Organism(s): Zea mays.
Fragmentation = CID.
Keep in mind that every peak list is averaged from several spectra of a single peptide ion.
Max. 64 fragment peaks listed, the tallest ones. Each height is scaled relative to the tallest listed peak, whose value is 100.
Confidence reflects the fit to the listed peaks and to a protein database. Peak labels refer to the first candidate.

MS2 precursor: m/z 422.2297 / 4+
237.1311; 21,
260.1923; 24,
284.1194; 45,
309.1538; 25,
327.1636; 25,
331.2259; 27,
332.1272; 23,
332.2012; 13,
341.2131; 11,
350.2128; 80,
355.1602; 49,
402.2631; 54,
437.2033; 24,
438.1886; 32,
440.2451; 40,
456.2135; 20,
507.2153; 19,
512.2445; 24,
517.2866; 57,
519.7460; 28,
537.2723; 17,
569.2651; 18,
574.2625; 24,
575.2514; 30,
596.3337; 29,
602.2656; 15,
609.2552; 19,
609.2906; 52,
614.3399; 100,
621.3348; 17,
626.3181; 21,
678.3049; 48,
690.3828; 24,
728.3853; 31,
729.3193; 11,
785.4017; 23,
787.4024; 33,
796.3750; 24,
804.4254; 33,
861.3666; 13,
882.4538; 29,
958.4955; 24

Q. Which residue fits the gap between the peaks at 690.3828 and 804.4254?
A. Difference 114.0426, in line with asparagine (N) (residue mass 114.0429).

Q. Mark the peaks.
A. 237.1311 [int(VH)]; 260.1923 [y2]; 284.1194 [int(PDA)]; 331.2259 [y3]; 332.2012 [b3-H2O]; 350.2128 [b3]; 355.1602 [int(PDAA)]; 402.2631 [y4]; 517.2866 [y5]; 596.3337 [y6-H2O]; 609.2906 [int(PDKNPG)]; 614.3399 [y6]; 690.3828 [b6]; 728.3853 [y7]; 785.4017 [y8]; 787.4024 [b7-NH3]; 804.4254 [b7]; 882.4538 [y9]; 958.4955 [b9]

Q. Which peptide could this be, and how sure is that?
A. LVHPDKNPGNPDAALK (0.99)

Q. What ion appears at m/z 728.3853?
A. The peak at m/z 728.3853 comes from y7, that is, the last 7 residues (NPDAALK), charge 1+.